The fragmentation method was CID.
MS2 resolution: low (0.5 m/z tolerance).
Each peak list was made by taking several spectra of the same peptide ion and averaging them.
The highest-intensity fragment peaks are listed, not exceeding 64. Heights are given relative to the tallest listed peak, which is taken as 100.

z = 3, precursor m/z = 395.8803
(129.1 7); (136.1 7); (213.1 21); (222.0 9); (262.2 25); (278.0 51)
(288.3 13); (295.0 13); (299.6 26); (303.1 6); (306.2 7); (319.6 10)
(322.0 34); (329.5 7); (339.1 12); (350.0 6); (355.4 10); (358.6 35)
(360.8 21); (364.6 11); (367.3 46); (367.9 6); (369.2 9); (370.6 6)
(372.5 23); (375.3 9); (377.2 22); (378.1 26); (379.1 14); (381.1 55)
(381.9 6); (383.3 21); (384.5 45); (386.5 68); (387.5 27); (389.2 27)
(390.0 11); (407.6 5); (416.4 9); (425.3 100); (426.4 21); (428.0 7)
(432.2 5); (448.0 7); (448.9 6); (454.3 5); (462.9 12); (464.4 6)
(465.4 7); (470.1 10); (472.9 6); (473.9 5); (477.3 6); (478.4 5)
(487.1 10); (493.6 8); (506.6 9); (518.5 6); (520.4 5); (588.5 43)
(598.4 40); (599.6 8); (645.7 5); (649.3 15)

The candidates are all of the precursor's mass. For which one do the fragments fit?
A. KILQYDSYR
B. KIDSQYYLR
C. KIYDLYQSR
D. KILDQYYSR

KILDQYYSR, labeled D. A count of matched b and y ions gives 7 for A, 4 for B, 6 for C and 15 for D.

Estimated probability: 99%
Peak assignments: 136.1 Y immonium, 262.2 y_2, 295.0 y_4^2, 299.6 b_5^2, 355.4 b_3, 358.6 y_5^2, 372.5 b_6-H2O^2, 381.1 b_6^2, 416.4 y_6^2, 425.3 y_3, 426.4 y_3 M+1, 462.9 b_7^2, 472.9 y_7^2, 506.6 b_8^2, 588.5 y_4, 598.4 b_5, 599.6 b_5 M+1